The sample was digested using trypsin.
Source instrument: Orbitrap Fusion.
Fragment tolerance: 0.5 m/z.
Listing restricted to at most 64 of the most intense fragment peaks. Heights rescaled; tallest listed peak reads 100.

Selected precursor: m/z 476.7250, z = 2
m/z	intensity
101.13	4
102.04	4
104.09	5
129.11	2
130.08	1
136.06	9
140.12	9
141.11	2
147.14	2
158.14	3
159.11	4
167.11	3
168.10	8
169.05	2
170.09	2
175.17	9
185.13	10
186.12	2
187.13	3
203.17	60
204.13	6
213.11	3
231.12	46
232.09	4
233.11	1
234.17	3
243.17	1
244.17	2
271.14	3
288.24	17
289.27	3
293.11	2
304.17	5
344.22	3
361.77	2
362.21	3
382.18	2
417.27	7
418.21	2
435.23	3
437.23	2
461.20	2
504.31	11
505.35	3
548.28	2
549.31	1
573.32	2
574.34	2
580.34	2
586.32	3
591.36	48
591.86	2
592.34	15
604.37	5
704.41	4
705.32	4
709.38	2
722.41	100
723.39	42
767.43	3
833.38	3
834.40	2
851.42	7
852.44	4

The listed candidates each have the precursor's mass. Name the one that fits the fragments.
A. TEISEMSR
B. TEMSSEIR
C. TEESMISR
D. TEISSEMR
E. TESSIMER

B; TEMSSEIR.

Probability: 0.99
Assignments: y1 = 175.17, y2 = 288.24, y3 = 417.27, y4 = 504.31, y5 = 591.36, y6 = 722.41, y7 = 851.42, b2 = 231.12, b3 = 362.21, y1-NH3 = 158.14, y2-NH3 = 271.14, y5-H2O = 573.32, y6-H2O = 704.41, y7-H2O = 833.38, b2-H2O = 213.11, b3-H2O = 344.22, a2 = 203.17, imm M = 104.09, y3 13C = 418.21, y4 13C = 505.35, y6 13C = 723.39, y7 13C = 852.44